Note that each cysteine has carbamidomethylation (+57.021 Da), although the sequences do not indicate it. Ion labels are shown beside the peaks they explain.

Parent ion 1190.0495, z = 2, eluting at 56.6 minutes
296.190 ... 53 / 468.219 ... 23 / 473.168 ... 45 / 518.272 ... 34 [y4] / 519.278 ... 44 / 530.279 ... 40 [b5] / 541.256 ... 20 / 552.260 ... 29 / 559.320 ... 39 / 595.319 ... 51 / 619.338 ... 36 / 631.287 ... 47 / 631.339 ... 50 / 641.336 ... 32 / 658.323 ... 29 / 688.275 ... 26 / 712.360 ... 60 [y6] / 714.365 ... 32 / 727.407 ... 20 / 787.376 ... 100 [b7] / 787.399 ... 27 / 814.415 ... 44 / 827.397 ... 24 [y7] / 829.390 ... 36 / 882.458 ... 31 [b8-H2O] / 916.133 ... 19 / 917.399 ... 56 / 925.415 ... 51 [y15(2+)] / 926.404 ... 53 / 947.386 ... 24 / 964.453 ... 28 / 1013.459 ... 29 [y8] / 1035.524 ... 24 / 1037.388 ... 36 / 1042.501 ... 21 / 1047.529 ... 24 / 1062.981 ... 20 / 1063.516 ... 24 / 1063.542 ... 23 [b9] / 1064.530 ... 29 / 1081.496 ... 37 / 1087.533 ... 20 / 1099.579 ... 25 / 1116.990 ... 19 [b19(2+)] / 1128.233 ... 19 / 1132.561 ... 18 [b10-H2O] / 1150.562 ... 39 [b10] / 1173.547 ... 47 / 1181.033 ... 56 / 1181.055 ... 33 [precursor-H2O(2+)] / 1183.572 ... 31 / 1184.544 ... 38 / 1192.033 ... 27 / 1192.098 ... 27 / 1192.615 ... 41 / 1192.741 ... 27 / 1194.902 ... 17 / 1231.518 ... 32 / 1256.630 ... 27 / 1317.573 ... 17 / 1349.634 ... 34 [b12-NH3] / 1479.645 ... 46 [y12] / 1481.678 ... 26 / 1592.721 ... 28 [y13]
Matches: {"VSETLQEIYSSEWDGHEELK": "near certain"}
Molecular formula: C104H155N25O39
Calculated mass: 2378.0914 Da
Explained intensity: 28%
Bonds covered: 10 of 19
From protein: Bridging integrator 2 (BIN2, Q9UBW5)

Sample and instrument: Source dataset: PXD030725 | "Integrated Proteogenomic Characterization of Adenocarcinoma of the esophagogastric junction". The sample was taken from Homo sapiens. The digesting enzyme was trypsin. Note that the instrument was autoflex.